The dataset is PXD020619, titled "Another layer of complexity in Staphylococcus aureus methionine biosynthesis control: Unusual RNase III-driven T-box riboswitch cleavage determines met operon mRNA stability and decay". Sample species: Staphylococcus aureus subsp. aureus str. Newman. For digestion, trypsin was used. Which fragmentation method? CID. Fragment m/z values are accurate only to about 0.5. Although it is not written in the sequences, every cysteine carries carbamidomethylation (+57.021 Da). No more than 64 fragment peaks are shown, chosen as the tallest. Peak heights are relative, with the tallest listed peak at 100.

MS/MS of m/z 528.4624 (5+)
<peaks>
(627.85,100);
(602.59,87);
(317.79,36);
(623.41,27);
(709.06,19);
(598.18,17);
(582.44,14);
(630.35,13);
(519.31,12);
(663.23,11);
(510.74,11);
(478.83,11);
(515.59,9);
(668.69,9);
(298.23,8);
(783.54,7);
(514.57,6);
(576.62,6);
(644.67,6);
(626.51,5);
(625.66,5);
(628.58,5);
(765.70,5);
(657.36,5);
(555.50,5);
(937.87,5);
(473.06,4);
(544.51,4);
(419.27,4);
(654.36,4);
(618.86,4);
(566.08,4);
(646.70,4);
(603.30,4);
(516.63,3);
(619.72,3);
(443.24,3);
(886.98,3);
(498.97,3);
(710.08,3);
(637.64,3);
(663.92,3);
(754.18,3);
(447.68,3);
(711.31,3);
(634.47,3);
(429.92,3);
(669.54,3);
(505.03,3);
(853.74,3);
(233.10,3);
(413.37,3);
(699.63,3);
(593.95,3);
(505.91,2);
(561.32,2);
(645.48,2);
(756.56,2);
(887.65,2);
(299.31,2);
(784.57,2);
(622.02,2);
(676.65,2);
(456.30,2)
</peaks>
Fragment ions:
  419.27 y(3)
  317.79 y(5)++
  709.06 y(12)++
  510.74 y(13)+++
  582.44 y(15)+++
  668.69 y(17)+++
  233.10 b(2)
Interpretation: MTFKQEENTIEVVRPSDSKEDR
Confidence: 99%
Monoisotopic mass: 2637.2704 Da
Precursor mass error: +2.0 ppm
Matched intensity: 17%
Protein: Large ribosomal subunit protein uL6 (rplF, A6QJ77)
Residues whose order the peaks leave open: M1-T2, F3-Q5, N8-T9, E11-D17, S18-K19, E20-R22